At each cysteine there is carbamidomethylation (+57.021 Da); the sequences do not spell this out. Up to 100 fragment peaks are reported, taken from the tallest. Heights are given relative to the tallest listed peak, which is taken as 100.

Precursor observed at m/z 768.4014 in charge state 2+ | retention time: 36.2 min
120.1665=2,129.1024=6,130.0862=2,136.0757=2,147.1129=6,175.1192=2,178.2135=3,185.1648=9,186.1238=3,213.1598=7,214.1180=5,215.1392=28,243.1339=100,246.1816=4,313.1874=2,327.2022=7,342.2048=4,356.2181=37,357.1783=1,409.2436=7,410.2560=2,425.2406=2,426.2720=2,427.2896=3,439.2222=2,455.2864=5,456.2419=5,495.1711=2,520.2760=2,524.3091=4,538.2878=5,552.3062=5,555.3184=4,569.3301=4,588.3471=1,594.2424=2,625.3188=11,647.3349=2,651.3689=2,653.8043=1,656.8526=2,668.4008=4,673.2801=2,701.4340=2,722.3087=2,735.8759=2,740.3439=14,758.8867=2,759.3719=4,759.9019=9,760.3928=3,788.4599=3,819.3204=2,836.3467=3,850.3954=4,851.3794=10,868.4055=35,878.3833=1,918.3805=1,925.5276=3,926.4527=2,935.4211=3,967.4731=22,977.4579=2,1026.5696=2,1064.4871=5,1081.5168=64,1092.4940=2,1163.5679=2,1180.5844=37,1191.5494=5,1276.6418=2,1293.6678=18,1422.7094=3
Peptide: IEIVNVQDSEYVK (near certain, 99%)
Modifications: none | Theoretical neutral mass: 1534.7879 Da | Error: +0.2 ppm | Share of listed intensity explained: 86% | Cleavages seen: 12 of 12 | Observed mass: 1534.788 Da | Peptide ends: one end was not made by the enzyme | Order taken from the database: none
Explained peaks: 147.11 = y1, 246.18 = y2, 409.24 = y3, 538.29 = y4, 625.32 = y5, 740.34 = y6, 868.41 = y7, 967.47 = y8, 1081.52 = y9, 1180.58 = y10, 1293.67 = y11, 647.33 = y11^2, 1422.71 = y12, 243.13 = b2, 356.22 = b3, 455.29 = b4, 569.33 = b5, 668.40 = b6, 129.10 = y1-H2O, 130.09 = y1-NH3, 520.28 = y4-H2O, 850.40 = y7-H2O, 851.38 = y7-NH3, 1064.49 = y9-NH3, 1163.57 = y10-NH3, 1276.64 = y11-NH3, 552.31 = b5-NH3, 651.37 = b6-NH3, 215.14 = a2, 427.29 = a4, 185.16 = internal-IV-CO, 186.12 = internal-VN-CO, 213.16 = internal-IV, 214.12 = internal-VN, 313.19 = internal-VNV, 327.20 = internal-IVN, 342.20 = internal-EIV, 426.27 = internal-IVNV, 456.24 = internal-EIVN, 495.17 = internal-DSEY, 136.08 = imm(Y)

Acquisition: Experimental condition: run type: standard; material: synthetic tryptic peptide pool. The instrument in this experiment was Orbitrap Fusion ETD; ions were fragmented by HCD. Origin: chemical peptide synthesis.